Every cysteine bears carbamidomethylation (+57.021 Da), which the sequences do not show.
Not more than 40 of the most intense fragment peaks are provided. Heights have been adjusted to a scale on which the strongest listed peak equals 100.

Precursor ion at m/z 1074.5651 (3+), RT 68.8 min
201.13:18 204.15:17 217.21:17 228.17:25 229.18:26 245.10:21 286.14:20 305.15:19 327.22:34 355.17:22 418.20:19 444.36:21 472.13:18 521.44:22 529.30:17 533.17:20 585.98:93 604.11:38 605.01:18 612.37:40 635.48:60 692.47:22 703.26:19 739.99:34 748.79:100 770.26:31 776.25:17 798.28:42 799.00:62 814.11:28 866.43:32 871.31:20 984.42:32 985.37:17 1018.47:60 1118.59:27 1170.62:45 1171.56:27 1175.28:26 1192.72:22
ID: AGIDKGDITLGEVLNVMPFGNTLYVADLTGK (99%)
Modified residues: none
Molecular formula: C144H233N35O46S
Calculated monoisotopic mass: 3220.6690 Da
Matched intensity: 59%
Backbone bonds with an ion: 15 of 30
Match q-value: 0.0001
Protein match: Trifunctional nucleotide phosphoesterase protein YfkN (yfkN, O34313)
Position in protein: 1029-1059
Taxon: Bacillus subtilis
Measured neutral mass: 3220.673 Da
Assigned peaks:
748.79: b(15) 2+
585.98: b(12) 2+
635.48: b(13) 2+
1170.62: b(12)
798.28: b(16) 2+
604.11: y(6)
739.99: b(15)-H2O 2+
984.42: b(10)
866.43: y(8)
770.26: b(8)
814.11: y(15) 2+
1171.56: b(12) isotope
521.44: b(11) 2+
871.31: b(9)
533.17: y(5)
703.26: y(7)
418.20: y(4)
305.15: y(3)
605.01: y(6) isotope
204.15: y(2)
985.37: b(10) isotope

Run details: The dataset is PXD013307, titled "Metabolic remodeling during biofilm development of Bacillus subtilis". Sample origin: Bacillus subtilis subsp. subtilis NCIB 3610 = ATCC 6051 = DSM 10. Conditions of this sample: strain: NCIB 3610; material: pellicle biofilm cells; time: 28 h. The digesting enzyme was trypsin. Frag. method: HCD. Fragments were measured at unit resolution, so match them within 0.5 m/z.